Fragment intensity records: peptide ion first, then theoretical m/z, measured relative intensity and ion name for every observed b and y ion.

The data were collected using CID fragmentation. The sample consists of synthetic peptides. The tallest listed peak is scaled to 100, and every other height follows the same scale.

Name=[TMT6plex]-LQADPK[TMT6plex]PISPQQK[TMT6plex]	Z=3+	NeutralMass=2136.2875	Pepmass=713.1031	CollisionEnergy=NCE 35
mass = 343.254 | relInt = 2 | ion = b1
mass = 376.276 | relInt = 2 | ion = y1
mass = 471.313 | relInt = 2 | ion = b2
mass = 504.334 | relInt = 2 | ion = y2
mass = 513.811 | relInt = 1 | ion = y7^2
mass = 542.350 | relInt = 3 | ion = b3
mass = 556.347 | relInt = 11 | ion = b6^2
mass = 632.393 | relInt = 1 | ion = y3
mass = 657.377 | relInt = 74 | ion = b4
mass = 661.416 | relInt = 8 | ion = b8^2
mass = 692.440 | relInt = 18 | ion = y8^2
mass = 704.932 | relInt = 4 | ion = b9^2
mass = 729.446 | relInt = 7 | ion = y4
mass = 740.966 | relInt = 100 | ion = y9^2
mass = 798.480 | relInt = 1 | ion = y10^2
mass = 816.478 | relInt = 5 | ion = y5
mass = 817.488 | relInt = 2 | ion = b11^2
mass = 881.517 | relInt = 1 | ion = b12^2
mass = 898.028 | relInt = 3 | ion = y12^2
mass = 1026.615 | relInt = 12 | ion = y7
END

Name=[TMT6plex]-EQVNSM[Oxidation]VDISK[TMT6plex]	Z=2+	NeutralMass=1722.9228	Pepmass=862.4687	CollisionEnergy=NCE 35
mass = 463.308 | relInt = 33 | ion = y2
mass = 487.271 | relInt = 17 | ion = b2
mass = 576.392 | relInt = 100 | ion = y3
mass = 586.340 | relInt = 17 | ion = b3
mass = 691.419 | relInt = 17 | ion = y4
mass = 700.383 | relInt = 17 | ion = b4
mass = 1148.546 | relInt = 67 | ion = b8
END

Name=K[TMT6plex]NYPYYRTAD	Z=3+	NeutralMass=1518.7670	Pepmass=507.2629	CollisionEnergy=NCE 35
mass = 318.189 | relInt = 10 | ion = b3^2
mass = 366.716 | relInt = 7 | ion = b4^2
mass = 443.209 | relInt = 100 | ion = y7^2
mass = 448.247 | relInt = 4 | ion = b5^2
mass = 462.231 | relInt = 2 | ion = y4
mass = 472.308 | relInt = 28 | ion = b2
mass = 524.740 | relInt = 12 | ion = y8^2
mass = 529.779 | relInt = 3 | ion = b6^2
mass = 607.830 | relInt = 2 | ion = b7^2
mass = 625.294 | relInt = 10 | ion = y5
mass = 635.371 | relInt = 44 | ion = b3
mass = 658.353 | relInt = 3 | ion = b8^2
mass = 693.872 | relInt = 18 | ion = b9^2
mass = 788.357 | relInt = 7 | ion = y6
mass = 885.410 | relInt = 17 | ion = y7
END

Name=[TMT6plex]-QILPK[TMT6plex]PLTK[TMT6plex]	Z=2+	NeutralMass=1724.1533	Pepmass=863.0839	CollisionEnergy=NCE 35
mass = 358.229 | relInt = 31 | ion = b1
mass = 376.276 | relInt = 26 | ion = y1
mass = 471.313 | relInt = 42 | ion = b2
mass = 477.323 | relInt = 8 | ion = y2
mass = 519.857 | relInt = 3 | ion = b5^2
mass = 568.384 | relInt = 2 | ion = b6^2
mass = 571.389 | relInt = 34 | ion = y6^2
mass = 584.397 | relInt = 55 | ion = b3
mass = 590.407 | relInt = 1 | ion = y3
mass = 624.926 | relInt = 3 | ion = b7^2
mass = 627.931 | relInt = 14 | ion = y7^2
mass = 675.450 | relInt = 7 | ion = b8^2
mass = 681.450 | relInt = 3 | ion = b4
mass = 684.473 | relInt = 10 | ion = y8^2
mass = 687.460 | relInt = 48 | ion = y4
mass = 1038.708 | relInt = 26 | ion = b5
mass = 1044.718 | relInt = 4 | ion = y5
mass = 1141.771 | relInt = 100 | ion = y6
mass = 1248.844 | relInt = 6 | ion = b7
mass = 1254.855 | relInt = 32 | ion = y7
mass = 1349.892 | relInt = 4 | ion = b8
mass = 1367.939 | relInt = 14 | ion = y8
END

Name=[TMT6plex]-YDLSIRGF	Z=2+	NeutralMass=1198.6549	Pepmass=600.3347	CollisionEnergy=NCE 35
mass = 223.108 | relInt = 3 | ion = y2
mass = 379.209 | relInt = 3 | ion = y3
mass = 393.234 | relInt = 8 | ion = b1
mass = 489.285 | relInt = 59 | ion = b6^2
mass = 492.293 | relInt = 3 | ion = y4
mass = 508.260 | relInt = 98 | ion = b2
mass = 517.795 | relInt = 10 | ion = b7^2
mass = 579.325 | relInt = 6 | ion = y5
mass = 621.345 | relInt = 9 | ion = b3
mass = 692.409 | relInt = 100 | ion = y6
mass = 708.377 | relInt = 24 | ion = b4
mass = 807.436 | relInt = 15 | ion = y7
mass = 821.461 | relInt = 18 | ion = b5
END

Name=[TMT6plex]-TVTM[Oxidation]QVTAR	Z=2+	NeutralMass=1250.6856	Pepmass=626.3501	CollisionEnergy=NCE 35
mass = 175.119 | relInt = 6 | ion = y1
mass = 246.156 | relInt = 8 | ion = y2
mass = 287.669 | relInt = 17 | ion = y5^2
mass = 331.218 | relInt = 48 | ion = b1
mass = 347.204 | relInt = 8 | ion = y3
mass = 361.187 | relInt = 8 | ion = y6^2
mass = 411.711 | relInt = 4 | ion = y7^2
mass = 430.286 | relInt = 50 | ion = b2
mass = 446.272 | relInt = 25 | ion = y4
mass = 461.245 | relInt = 8 | ion = y8^2
mass = 531.334 | relInt = 56 | ion = b3
mass = 574.331 | relInt = 21 | ion = y5
mass = 678.369 | relInt = 6 | ion = b4
mass = 721.366 | relInt = 50 | ion = y6
mass = 806.428 | relInt = 56 | ion = b5
mass = 822.414 | relInt = 50 | ion = y7
mass = 905.496 | relInt = 54 | ion = b6
mass = 921.482 | relInt = 46 | ion = y8
mass = 1006.544 | relInt = 33 | ion = b7
mass = 1077.581 | relInt = 100 | ion = b8
END

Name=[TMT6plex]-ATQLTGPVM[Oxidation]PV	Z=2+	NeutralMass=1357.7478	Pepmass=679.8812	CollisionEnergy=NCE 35
mass = 215.139 | relInt = 27 | ion = y2
mass = 301.207 | relInt = 2 | ion = b1
mass = 362.174 | relInt = 15 | ion = y3
mass = 402.255 | relInt = 1 | ion = b2
mass = 461.243 | relInt = 2 | ion = y4
mass = 530.314 | relInt = 4 | ion = b3
mass = 558.296 | relInt = 13 | ion = y5
mass = 615.317 | relInt = 25 | ion = y6
mass = 643.398 | relInt = 19 | ion = b4
mass = 716.365 | relInt = 10 | ion = y7
mass = 744.445 | relInt = 34 | ion = b5
mass = 801.467 | relInt = 25 | ion = b6
mass = 829.449 | relInt = 3 | ion = y8
mass = 997.588 | relInt = 29 | ion = b8
mass = 1144.623 | relInt = 100 | ion = b9
END

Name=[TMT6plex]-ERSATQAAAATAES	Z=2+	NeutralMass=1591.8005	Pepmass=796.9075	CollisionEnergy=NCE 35
mass = 359.213 | relInt = 2 | ion = b1
mass = 407.177 | relInt = 1 | ion = y4
mass = 478.214 | relInt = 1 | ion = y5
mass = 487.267 | relInt = 8 | ion = b7^2
mass = 515.314 | relInt = 3 | ion = b2
mass = 522.785 | relInt = 25 | ion = b8^2
mass = 549.251 | relInt = 4 | ion = y6
mass = 558.304 | relInt = 46 | ion = b9^2
mass = 593.823 | relInt = 58 | ion = b10^2
mass = 602.346 | relInt = 2 | ion = b3
mass = 620.289 | relInt = 2 | ion = y7
mass = 644.346 | relInt = 61 | ion = b11^2
mass = 673.383 | relInt = 3 | ion = b4
mass = 679.865 | relInt = 41 | ion = b12^2
mass = 691.326 | relInt = 2 | ion = y8
mass = 744.386 | relInt = 100 | ion = b13^2
mass = 774.431 | relInt = 8 | ion = b5
mass = 902.489 | relInt = 6 | ion = b6
mass = 973.526 | relInt = 9 | ion = b7
mass = 1044.564 | relInt = 14 | ion = b8
mass = 1115.601 | relInt = 17 | ion = b9
mass = 1186.638 | relInt = 16 | ion = b10
mass = 1234.602 | relInt = 2 | ion = y13
mass = 1287.685 | relInt = 4 | ion = b11
mass = 1358.723 | relInt = 3 | ion = b12
END

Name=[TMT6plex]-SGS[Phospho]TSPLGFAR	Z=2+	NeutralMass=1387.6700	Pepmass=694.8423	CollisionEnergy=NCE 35
mass = 246.156 | relInt = 4 | ion = y2
mass = 317.202 | relInt = 8 | ion = b1
mass = 374.224 | relInt = 9 | ion = b2
mass = 393.224 | relInt = 9 | ion = y3
mass = 450.246 | relInt = 23 | ion = y4
mass = 541.222 | relInt = 6 | ion = b3
mass = 563.330 | relInt = 7 | ion = y5
mass = 642.270 | relInt = 7 | ion = b4
mass = 660.383 | relInt = 100 | ion = y6
mass = 729.302 | relInt = 17 | ion = b5
mass = 747.415 | relInt = 28 | ion = y7
mass = 826.355 | relInt = 1 | ion = b6
mass = 848.462 | relInt = 94 | ion = y8
mass = 939.439 | relInt = 13 | ion = b7
mass = 996.460 | relInt = 9 | ion = b8
mass = 1015.461 | relInt = 2 | ion = y9
mass = 1072.482 | relInt = 4 | ion = y10
mass = 1143.528 | relInt = 9 | ion = b9
mass = 1214.566 | relInt = 12 | ion = b10
END

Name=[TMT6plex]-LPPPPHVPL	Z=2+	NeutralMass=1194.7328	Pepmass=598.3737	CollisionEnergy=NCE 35
mass = 229.155 | relInt = 6 | ion = y2
mass = 328.223 | relInt = 1 | ion = y3
mass = 343.254 | relInt = 4 | ion = b1
mass = 434.766 | relInt = 68 | ion = b6^2
mass = 484.300 | relInt = 100 | ion = b7^2
mass = 532.826 | relInt = 1 | ion = b8^2
mass = 853.493 | relInt = 4 | ion = y8
mass = 868.524 | relInt = 3 | ion = b6
mass = 967.593 | relInt = 12 | ion = b7
END

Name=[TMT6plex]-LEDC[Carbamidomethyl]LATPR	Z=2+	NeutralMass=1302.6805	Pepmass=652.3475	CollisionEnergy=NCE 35
mass = 272.172 | relInt = 5 | ion = y2
mass = 343.254 | relInt = 9 | ion = b1
mass = 359.189 | relInt = 2 | ion = y6^2
mass = 373.219 | relInt = 2 | ion = y3
mass = 444.257 | relInt = 5 | ion = y4
mass = 472.297 | relInt = 18 | ion = b2
mass = 481.224 | relInt = 2 | ion = y8^2
mass = 557.341 | relInt = 5 | ion = y5
mass = 587.324 | relInt = 100 | ion = b3
mass = 717.371 | relInt = 93 | ion = y6
mass = 747.354 | relInt = 11 | ion = b4
mass = 832.398 | relInt = 23 | ion = y7
mass = 860.439 | relInt = 13 | ion = b5
mass = 931.476 | relInt = 21 | ion = b6
mass = 961.441 | relInt = 20 | ion = y8
mass = 1032.523 | relInt = 19 | ion = b7
mass = 1129.576 | relInt = 9 | ion = b8
END

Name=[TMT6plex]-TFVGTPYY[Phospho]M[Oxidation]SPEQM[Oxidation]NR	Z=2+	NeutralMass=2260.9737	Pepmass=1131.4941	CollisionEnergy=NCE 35
mass = 331.218 | relInt = 6 | ion = b1
mass = 436.197 | relInt = 5 | ion = y3
mass = 478.286 | relInt = 47 | ion = b2
mass = 512.713 | relInt = 1 | ion = y8^2
mass = 564.256 | relInt = 31 | ion = y4
mass = 577.355 | relInt = 93 | ion = b3
mass = 634.376 | relInt = 45 | ion = b4
mass = 693.298 | relInt = 4 | ion = y5
mass = 735.424 | relInt = 99 | ion = b5
mass = 764.286 | relInt = 7 | ion = y11^2
mass = 790.351 | relInt = 38 | ion = y6
mass = 814.810 | relInt = 7 | ion = y12^2
mass = 843.320 | relInt = 9 | ion = y13^2
mass = 877.383 | relInt = 23 | ion = y7
mass = 892.855 | relInt = 4 | ion = y14^2
mass = 966.389 | relInt = 4 | ion = y15^2
mass = 995.540 | relInt = 16 | ion = b7
mass = 1024.419 | relInt = 23 | ion = y8
mass = 1238.570 | relInt = 10 | ion = b8
mass = 1267.448 | relInt = 19 | ion = y9
mass = 1385.605 | relInt = 12 | ion = b9
mass = 1430.512 | relInt = 10 | ion = y10
mass = 1472.637 | relInt = 10 | ion = b10
mass = 1527.564 | relInt = 100 | ion = y11
mass = 1569.690 | relInt = 3 | ion = b11
mass = 1628.612 | relInt = 10 | ion = y12
mass = 1685.634 | relInt = 39 | ion = y13
mass = 1698.732 | relInt = 20 | ion = b12
mass = 1784.702 | relInt = 12 | ion = y14
mass = 1826.791 | relInt = 5 | ion = b13
mass = 1931.770 | relInt = 4 | ion = y15
mass = 1973.826 | relInt = 3 | ion = b14
END

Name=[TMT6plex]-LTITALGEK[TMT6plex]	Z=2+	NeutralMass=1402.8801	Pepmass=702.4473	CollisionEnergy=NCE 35
mass = 343.254 | relInt = 41 | ion = b1
mass = 376.276 | relInt = 48 | ion = y1
mass = 444.302 | relInt = 45 | ion = b2
mass = 505.318 | relInt = 16 | ion = y2
mass = 557.386 | relInt = 41 | ion = b3
mass = 562.340 | relInt = 92 | ion = y3
mass = 658.434 | relInt = 45 | ion = b4
mass = 675.424 | relInt = 55 | ion = y4
mass = 729.471 | relInt = 49 | ion = b5
mass = 746.461 | relInt = 47 | ion = y5
mass = 842.555 | relInt = 58 | ion = b6
mass = 847.509 | relInt = 100 | ion = y6
mass = 899.576 | relInt = 16 | ion = b7
mass = 960.593 | relInt = 40 | ion = y7
mass = 1028.619 | relInt = 37 | ion = b8
mass = 1061.640 | relInt = 87 | ion = y8
END